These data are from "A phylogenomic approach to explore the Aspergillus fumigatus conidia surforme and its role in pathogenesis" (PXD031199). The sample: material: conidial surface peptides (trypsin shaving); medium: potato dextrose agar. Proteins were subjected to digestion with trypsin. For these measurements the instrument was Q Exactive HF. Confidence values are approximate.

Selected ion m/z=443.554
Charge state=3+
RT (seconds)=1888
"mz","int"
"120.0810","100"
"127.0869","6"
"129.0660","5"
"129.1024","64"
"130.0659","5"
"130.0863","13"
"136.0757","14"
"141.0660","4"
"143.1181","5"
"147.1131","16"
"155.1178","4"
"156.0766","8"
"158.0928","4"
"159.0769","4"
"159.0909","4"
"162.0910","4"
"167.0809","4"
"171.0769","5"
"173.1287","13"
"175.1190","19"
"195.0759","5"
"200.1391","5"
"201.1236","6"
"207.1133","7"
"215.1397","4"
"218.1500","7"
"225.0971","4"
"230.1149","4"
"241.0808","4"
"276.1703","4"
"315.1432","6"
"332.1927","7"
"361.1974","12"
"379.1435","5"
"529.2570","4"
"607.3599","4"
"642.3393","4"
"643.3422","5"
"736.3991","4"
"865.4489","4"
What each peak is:
m/z 147.1131: y1
m/z 218.1500: y2
m/z 332.1927: y3
m/z 607.3599: y5
m/z 736.3991: y6
m/z 865.4489: y7
m/z 129.1024: y1-H2O
m/z 130.0863: y1-NH3
m/z 200.1391: y2-H2O
m/z 201.1236: y2-NH3
m/z 207.1133: a2
m/z 230.1149: int. TQ
m/z 276.1703: int. FK
m/z 120.0810: immonium F
Proposed sequence: FSTQEEFKNAK
Est. probability: 99%
Mods: none; Molecular formula: C59H89N15O20; Calculated monoisotopic mass: 1327.6408 Da; Explained intensity: 60%; Bonds covered: 6 of 10; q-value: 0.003; Precursor neutral mass: 1327.640 Da; Stretches of unproven order: F1-Q4, F7-K8